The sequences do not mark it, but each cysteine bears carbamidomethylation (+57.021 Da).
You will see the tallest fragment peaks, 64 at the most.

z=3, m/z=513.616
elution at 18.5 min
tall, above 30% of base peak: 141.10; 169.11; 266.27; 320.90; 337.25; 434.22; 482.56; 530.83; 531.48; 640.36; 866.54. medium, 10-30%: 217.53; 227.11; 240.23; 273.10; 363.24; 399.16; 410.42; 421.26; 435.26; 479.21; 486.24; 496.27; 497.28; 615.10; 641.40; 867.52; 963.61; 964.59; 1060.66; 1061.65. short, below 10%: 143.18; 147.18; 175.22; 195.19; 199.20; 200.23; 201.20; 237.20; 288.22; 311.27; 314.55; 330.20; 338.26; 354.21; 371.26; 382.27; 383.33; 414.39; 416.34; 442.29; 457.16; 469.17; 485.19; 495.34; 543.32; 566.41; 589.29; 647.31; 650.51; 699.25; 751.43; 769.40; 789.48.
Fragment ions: 147.18 (y1); 414.39 (y3); 543.32 (y4); 640.36 (y5); 320.90 (y5++); 769.40 (y6); 866.54 (y7); 963.61 (y8); 482.56 (y8++); 1060.66 (y9); 530.83 (y9++); 566.41 (y10++); 615.10 (y11++); 410.42 (y11+++); 650.51 (y12++); 699.25 (y13++); 143.18 (b2); 240.23 (b3); 311.27 (b4); 479.21 (b6); 337.25 (b8++); 227.11 (y2-NH3); 751.43 (y6-H2O); 434.22 (y7++ or y12+++); 641.40 (y5 isotope); 867.52 (y7 isotope); 964.59 (y8 isotope); 1061.65 (y9 isotope)
Peptide: AAPAPAPPPEPER(me)PK
Match probability: 75%
Next best: AAPAPAPPPEPE(me)RPK (15%)
From protein: Myosin light chain 3 (MYL3, P08590)
Organism: Homo sapiens
Precursor neutral mass: 1537.826 Da

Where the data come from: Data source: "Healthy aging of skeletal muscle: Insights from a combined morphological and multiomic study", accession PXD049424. This sample is of Homo sapiens origin. The digest was prepared with trypsin. The mass spectrometer used was Orbitrap Fusion Lumos, with HCD as the fragmentation method. The fragment scans are low resolution (about ±0.5 m/z).